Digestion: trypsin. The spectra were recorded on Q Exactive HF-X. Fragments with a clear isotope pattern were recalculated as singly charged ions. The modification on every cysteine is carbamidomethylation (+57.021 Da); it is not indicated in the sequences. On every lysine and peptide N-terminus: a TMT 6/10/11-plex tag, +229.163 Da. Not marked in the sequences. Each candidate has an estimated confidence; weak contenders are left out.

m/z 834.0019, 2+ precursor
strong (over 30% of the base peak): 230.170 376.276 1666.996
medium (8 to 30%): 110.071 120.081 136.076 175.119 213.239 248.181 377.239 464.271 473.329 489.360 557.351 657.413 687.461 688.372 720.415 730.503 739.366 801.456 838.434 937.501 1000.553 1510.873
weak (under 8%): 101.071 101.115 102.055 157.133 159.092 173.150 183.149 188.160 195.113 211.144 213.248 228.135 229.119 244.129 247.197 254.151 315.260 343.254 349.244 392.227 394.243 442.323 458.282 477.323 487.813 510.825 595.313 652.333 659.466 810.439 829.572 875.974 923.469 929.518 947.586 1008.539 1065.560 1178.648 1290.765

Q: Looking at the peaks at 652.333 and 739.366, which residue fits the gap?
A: They sit 87.033 apart, and that matches serine (S) (residue mass 87.032).

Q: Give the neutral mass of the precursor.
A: M = (m/z − 1.00728) × 2 = 1665.989 Da.

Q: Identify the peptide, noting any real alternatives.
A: FSMGSVVAGLLK (high)

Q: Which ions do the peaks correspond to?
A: {"y1 +K": 376.276, "y2 +L": 489.360, "y4 +GL": 659.466, "y5 +A": 730.503, "y6 +V": 829.572, "y11": 1290.765, "b1 +F": 377.239, "b2 +S": 464.271, "b3 +M": 595.313, "b4 +G": 652.333, "b5 +S": 739.366, "b6 +V": 838.434, "b7 +V": 937.501, "b8 +A": 1008.539, "b9 +G": 1065.560, "b10 +L": 1178.648, "a1": 349.244, "a6": 810.439, "parent": 1666.996, "internal VAG": 228.135, "internal GSV": 244.129, "F immonium": 120.081, "tag ion": 230.170}

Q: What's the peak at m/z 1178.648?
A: m/z 1178.648, ion b10, the first 10 residues (FSMGSVVAGL), charge 1+.

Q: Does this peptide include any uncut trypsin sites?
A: Missed sites: 0.

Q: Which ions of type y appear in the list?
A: y1, y2, y4, y5, y6 and y11.